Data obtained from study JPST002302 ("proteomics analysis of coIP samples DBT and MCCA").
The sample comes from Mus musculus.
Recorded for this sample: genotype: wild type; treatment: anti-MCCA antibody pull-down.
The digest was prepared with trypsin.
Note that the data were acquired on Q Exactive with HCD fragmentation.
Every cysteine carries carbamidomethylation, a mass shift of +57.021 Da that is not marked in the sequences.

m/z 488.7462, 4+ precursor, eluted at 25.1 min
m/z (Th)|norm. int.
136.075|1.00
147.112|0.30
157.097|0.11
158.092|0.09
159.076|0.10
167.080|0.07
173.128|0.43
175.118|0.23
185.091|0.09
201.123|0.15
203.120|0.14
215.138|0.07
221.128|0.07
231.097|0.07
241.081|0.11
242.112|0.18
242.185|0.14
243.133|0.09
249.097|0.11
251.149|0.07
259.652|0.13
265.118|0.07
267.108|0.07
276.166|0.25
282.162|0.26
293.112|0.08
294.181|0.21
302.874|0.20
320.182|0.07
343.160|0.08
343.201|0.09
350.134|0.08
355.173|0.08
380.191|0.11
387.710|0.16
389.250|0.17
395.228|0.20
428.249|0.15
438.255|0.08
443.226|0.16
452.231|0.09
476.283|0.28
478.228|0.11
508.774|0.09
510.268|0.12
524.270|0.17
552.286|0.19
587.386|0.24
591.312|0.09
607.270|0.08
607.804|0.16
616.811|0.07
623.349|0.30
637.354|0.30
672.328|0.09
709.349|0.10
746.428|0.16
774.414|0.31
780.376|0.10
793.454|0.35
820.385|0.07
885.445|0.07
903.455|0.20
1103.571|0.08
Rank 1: LKN[+0.9840]AYEESLEHLETFK
Chance of being right: 95%
Not ruled out: none found
Modified residues: deamidation on N3; Molecular formula: C88H134N20O30; Calculated monoisotopic mass: 1950.9575 Da; Mass error: -0.9 ppm; Share of listed intensity explained: 57%; Measured neutral mass: 1950.956 Da; Residues whose order the peaks leave open: L1-K2, N3-A4
Interpreted peaks:
m/z 136.075: imm(Y)
m/z 147.112: y1
m/z 173.128: int. SL-CO
m/z 201.123: int. SL
m/z 215.138: int. LE-CO
m/z 231.097: int. ET
m/z 242.185: b2
m/z 243.133: int. LE
m/z 249.097: int. EH-H2O
m/z 251.149: int. HL
m/z 265.118: int. YE-CO
m/z 267.108: int. EH
m/z 293.112: int. YE
m/z 294.181: y2
m/z 350.134: int. N[+0.9840]AY
m/z 380.191: int. LEH
m/z 387.710: y6^2+
m/z 395.228: y3
m/z 428.249: b4
m/z 443.226: y7-H2O^2+
m/z 452.231: y7^2+
m/z 478.228: int. KN[+0.9840]AY
m/z 508.774: y8^2+
m/z 524.270: y4
m/z 552.286: y9^2+
m/z 591.312: b5
m/z 607.804: y10-H2O^2+
m/z 616.811: y10^2+
m/z 637.354: y5
m/z 672.328: y11-H2O^2+
m/z 774.414: y6
m/z 885.445: y7-H2O
m/z 903.455: y7
m/z 1103.571: y9